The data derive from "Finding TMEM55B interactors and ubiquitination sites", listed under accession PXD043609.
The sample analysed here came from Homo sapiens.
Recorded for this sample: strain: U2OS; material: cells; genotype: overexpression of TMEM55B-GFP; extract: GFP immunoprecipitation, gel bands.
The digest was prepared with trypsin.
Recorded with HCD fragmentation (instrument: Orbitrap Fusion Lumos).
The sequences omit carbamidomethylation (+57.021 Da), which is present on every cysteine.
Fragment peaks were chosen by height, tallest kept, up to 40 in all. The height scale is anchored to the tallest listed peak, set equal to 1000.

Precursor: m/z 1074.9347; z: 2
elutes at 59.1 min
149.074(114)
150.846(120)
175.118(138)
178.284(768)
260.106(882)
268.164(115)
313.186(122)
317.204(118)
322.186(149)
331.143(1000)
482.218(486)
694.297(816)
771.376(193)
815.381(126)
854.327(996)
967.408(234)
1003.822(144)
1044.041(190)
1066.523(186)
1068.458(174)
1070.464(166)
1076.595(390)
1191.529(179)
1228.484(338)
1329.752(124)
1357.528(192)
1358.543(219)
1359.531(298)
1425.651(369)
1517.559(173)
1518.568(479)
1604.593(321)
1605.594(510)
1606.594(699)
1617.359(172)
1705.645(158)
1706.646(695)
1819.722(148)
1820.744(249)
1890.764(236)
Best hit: MQALTSCECTICPDCFR
Conf.: near certain, 99%
Alternatives: none found
Modified residues: only the fixed ones
Calculated monoisotopic mass: 2147.8567 Da
Intensity explained: 58%
Bond coverage: 14 of 16
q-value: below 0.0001
Observed mass: 2147.855 Da
Order not shown by the fragments: M1-Q2, P13-D14
Matched peaks: y1 175.118; b2 260.106; internal QAL 313.186; y2 322.186; b3 331.143; y3 482.218; y5 694.297; y6 854.327; y7 967.408; y8 1068.458; y9 1228.484; y10 1357.528; y10 13C 1358.543; y11 1517.559; y12 1604.593; y12 13C 1605.594; y12 13C2 1606.594; y13 1705.645